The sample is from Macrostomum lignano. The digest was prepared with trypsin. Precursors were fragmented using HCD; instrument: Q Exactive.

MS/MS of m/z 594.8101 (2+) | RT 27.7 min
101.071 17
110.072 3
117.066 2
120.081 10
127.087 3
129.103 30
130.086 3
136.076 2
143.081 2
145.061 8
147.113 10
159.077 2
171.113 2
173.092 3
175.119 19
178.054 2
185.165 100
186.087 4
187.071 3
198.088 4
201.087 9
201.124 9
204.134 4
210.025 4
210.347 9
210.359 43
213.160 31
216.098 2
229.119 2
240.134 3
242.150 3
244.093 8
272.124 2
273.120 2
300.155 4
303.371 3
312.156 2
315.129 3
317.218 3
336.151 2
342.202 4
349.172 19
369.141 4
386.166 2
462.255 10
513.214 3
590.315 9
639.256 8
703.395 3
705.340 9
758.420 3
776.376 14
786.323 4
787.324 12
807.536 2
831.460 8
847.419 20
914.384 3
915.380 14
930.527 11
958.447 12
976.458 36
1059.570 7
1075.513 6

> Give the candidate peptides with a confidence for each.
LVEAADQLSDK 0.99

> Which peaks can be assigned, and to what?
101.071: imm(Q)
129.103: y1-H2O
130.086: y1-NH3
143.081: int AA
147.113: y1
159.077: int AD-CO
173.092: int EA-CO
185.165: a2
187.071: int AD
201.087: int EA
201.124: int LS
213.160: b2
216.098: int DQ-CO
229.119: int VE
242.150: int QL
244.093: int DQ
272.124: int EAA
300.155: int VEA
315.129: int ADQ
342.202: b3
349.172: y3
386.166: int AADQ
462.255: y4
590.315: y5
705.340: y6
776.376: y7
847.419: y8
958.447: y9-H2O
976.458: y9

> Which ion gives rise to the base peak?
m/z 185.165 corresponds to a2, i.e. the first 2 residues (LV), charge 1+, minus CO.

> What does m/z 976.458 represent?
The signal at m/z 976.458 corresponds to y9, namely the last 9 residues (EAADQLSDK), charge 1+.

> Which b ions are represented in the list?
b2 and b3.

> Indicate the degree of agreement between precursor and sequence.
The computed m/z is 594.8090; the error is therefore +1.9 ppm.